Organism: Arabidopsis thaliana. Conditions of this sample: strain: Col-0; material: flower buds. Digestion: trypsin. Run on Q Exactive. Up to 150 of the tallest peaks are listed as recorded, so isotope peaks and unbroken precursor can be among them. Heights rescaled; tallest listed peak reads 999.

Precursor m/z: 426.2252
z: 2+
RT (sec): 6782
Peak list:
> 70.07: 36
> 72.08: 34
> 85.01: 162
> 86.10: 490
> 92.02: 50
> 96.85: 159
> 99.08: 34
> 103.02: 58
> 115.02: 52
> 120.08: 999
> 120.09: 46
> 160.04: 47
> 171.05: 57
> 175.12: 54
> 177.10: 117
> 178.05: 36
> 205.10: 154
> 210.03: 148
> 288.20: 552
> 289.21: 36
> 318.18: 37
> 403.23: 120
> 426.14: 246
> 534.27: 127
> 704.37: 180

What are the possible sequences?
FGLMDLR (prob. 0.99)

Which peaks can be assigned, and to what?
120.08 F immonium; 288.20 y2; 86.10 L/I immonium; 704.37 y6; 205.10 b2; 534.27 y4; 403.23 y3; 177.10 a2; 175.12 y1; 318.18 b3; 289.21 y2 M+1

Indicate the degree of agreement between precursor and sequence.
Referenced to the computed m/z of 426.2258, the error is -1.5 ppm.